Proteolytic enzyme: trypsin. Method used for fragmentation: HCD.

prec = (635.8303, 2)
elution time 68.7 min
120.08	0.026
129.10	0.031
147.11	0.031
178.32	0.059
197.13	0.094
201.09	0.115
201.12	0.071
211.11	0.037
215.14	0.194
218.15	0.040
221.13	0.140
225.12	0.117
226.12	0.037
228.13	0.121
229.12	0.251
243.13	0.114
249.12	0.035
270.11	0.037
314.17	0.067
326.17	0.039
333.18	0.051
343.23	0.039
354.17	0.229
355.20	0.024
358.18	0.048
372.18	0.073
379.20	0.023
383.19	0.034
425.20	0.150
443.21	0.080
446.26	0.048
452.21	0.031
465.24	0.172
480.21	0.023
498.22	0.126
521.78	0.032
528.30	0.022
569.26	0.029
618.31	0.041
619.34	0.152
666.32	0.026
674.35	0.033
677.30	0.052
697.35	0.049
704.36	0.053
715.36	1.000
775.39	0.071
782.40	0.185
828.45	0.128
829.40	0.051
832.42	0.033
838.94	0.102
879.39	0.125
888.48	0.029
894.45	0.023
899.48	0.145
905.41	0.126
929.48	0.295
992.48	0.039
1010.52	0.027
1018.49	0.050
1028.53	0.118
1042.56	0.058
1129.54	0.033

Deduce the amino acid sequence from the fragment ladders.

Precursor m/z 635.8303, charge 2+, neutral mass 1269.646 Da.

For the y series, read from the C-terminus and start from water plus a proton (19.018):
y1 147.11: +128.09 = K
y2 218.15: +71.04 = A
y3 333.18: +115.03 = D
y4 446.26: +113.08 = L/I
y6 618.31: +172.05 = a gap that could be D + G
y7 715.36: +97.05 = P
y8 828.45: +113.09 = L/I
y9 899.48: +71.03 = A
y10 1028.53: +129.05 = E
Mass difference, last y ion to MH+: 242.12 = a gap that could be E + L/I, or K + N

b fragments, read from the N-terminus, starting with one proton (1.007):
b2 243.13: +242.12 = a gap that could be E + L/I, or K + N
b3 372.18: +129.05 = E
b4 443.21: +71.03 = A

From these steps alone: [242.12 Da]EALP[172.05 Da]LDAK. Any L could be I.

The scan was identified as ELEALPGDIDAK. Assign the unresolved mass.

The gap of 242.12 is EL, calculated 242.127.
The gap of 172.05 is GD, calculated 172.048.
Total: 1269.645 Da calculated, 1269.646 Da from the precursor.

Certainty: 99%
Explained peaks:
mz,ion
129.10,y1-H2O
147.11,y1
201.09,int EA
201.12,y2-NH3
215.14,a2
218.15,y2
225.12,b2-H2O
229.12,int DI
243.13,b2
270.11,int PGD
314.17,int LEA
333.18,y3
354.17,b3-H2O
358.18,y7++
372.18,b3
383.19,int LPGD
425.20,b4-H2O
443.21,b4
446.26,y4
498.22,int PGDID
569.26,int PGDIDA
618.31,y6
697.35,y7-H2O
715.36,y7
828.45,y8
899.48,y9
1010.52,y10-H2O
1028.53,y10